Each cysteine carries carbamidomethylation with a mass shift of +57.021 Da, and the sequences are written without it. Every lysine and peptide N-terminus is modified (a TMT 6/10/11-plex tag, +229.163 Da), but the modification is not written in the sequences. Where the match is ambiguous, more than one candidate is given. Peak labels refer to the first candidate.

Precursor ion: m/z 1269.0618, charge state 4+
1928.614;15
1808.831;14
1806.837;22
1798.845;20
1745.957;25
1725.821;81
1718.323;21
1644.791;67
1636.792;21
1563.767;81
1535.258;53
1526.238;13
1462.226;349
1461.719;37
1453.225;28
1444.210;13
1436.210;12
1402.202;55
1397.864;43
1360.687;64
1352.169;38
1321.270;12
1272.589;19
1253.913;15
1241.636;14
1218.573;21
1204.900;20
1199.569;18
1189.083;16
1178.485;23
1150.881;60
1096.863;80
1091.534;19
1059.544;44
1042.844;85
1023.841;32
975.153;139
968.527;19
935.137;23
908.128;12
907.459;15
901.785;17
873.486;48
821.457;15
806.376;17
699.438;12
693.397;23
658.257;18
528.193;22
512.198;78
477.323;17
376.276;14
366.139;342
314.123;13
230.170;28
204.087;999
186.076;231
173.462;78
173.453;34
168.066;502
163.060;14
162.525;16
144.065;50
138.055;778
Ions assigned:
oxonium HexNAc fragment 138.055
oxonium HexNAc fragment 144.065
oxonium HexNAc-2H2O 168.066
oxonium HexNAc-H2O 186.076
oxonium HexNAc 204.087
intact tag 230.170
oxonium HexHexNAc 366.139
y1 376.276
y2 477.323
oxonium Hex2HexNAc 528.193
y4 693.397
y5 821.457
y10++ 873.486
Y0+++ 907.459
y6 968.527
Y1+++ 975.153
Y2+++ 1042.844
y13++ 1059.544
Y3+++ 1096.863
Y4+++ 1150.881
y16++ 1189.083
Y5+++ 1204.900
y8 1241.636
Y0++ 1360.687
b9-H2O 1461.719
Y1++ 1462.226
Y2++ 1563.767
Y3++ 1644.791
Y4++ 1725.821
y10 1745.957
Y5++ 1806.837
Best candidate: NGSDCPDKFCLFQSETK plus an N-glycan near 2353 Da; its composition is open, 90%
Observed mass: 5072.218 Da

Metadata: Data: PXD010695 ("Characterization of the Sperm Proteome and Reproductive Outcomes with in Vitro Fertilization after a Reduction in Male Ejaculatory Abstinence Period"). The sample comes from Homo sapiens. Experimental condition: material: sperm from semen; clinical group: normal. Digest: trypsin. Instrument = Orbitrap Fusion; fragmentation = HCD.